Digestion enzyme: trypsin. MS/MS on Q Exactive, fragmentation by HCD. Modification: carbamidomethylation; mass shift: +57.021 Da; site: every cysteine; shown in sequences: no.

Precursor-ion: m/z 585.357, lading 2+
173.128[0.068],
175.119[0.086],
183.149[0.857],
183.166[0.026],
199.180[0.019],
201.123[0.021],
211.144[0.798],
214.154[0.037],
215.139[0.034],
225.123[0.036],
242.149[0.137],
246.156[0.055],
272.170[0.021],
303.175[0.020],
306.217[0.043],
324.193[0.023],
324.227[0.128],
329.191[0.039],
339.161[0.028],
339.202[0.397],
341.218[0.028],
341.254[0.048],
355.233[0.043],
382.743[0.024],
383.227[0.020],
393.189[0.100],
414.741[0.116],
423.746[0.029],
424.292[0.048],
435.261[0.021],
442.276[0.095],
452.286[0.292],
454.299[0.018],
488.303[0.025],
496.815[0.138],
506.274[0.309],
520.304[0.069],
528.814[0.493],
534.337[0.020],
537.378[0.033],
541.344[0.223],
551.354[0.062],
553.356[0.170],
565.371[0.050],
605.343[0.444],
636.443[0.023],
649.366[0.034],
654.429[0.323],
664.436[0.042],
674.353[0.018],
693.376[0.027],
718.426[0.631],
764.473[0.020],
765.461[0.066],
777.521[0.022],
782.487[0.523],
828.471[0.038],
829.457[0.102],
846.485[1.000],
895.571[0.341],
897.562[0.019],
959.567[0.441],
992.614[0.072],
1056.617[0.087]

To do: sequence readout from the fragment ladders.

Precursor (2+) at m/z 585.357: neutral mass 1168.699 Da.

We read the y series from the C-terminus, starting from water plus a proton (19.018):
y1 175.119: +156.101 = R
y2 246.156: +71.037 = A
y3 393.189: +147.033 = M(+15.99)
y4 506.274: +113.085 = L/I
y5 605.343: +99.069 = V
y6 718.426: +113.083 = L/I
y7 846.485: +128.059 = Q
y8 959.567: +113.082 = L/I
y9 1056.617: +97.050 = P
Last y -> MH+ (whole peptide): 113.09 = L/I

From a start of one proton (1.007), the b ions read from the N-terminal end:
b2 211.144: +210.137 = possibly L/I + P
b3 324.227: +113.083 = L/I
b4 452.286: +128.059 = Q
b5 565.371: +113.085 = L/I
b6 664.436: +99.065 = V
b7 777.521: +113.085 = L/I
Gap from the last b ion to MH+ - H2O: 374.18 = unidentified residues

matched_peptide = LPIQLVLM(ox)AR; calculated_mass = 1168.700 Da. Caveat: nothing in these steps tells L from I.

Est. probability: 0.99
Ion assignments: 175.119 (y1); 183.149 (a2); 211.144 (b2); 214.154 (internal IQ-CO); 242.149 (internal IQ); 246.156 (y2); 303.175 (y5 2+); 306.217 (b3-H2O); 324.227 (b3); 329.191 (y3-CH4SO); 339.202 (internal PIQ); 341.218 (internal QLV); 355.233 (internal IQL); 393.189 (y3); 423.746 (y7 2+); 424.292 (a4); 435.261 (b4-NH3); 442.276 (y4-CH4SO); 452.286 (b4); 454.299 (internal IQLV); 496.815 (y9-CH4SO 2+); 506.274 (y4); 520.304 (y9-NH3 2+); 528.814 (y9 2+); 537.378 (a5); 541.344 (y5-CH4SO); 551.354 (internal PIQLV); 553.356 (precursor-CH4SO 2+); 565.371 (b5); 605.343 (y5); 636.443 (a6); 654.429 (y6-CH4SO); 664.436 (b6); 718.426 (y6); 777.521 (b7); 782.487 (y7-CH4SO); 829.457 (y7-NH3); 846.485 (y7); 895.571 (y8-CH4SO); 959.567 (y8); 1056.617 (y9)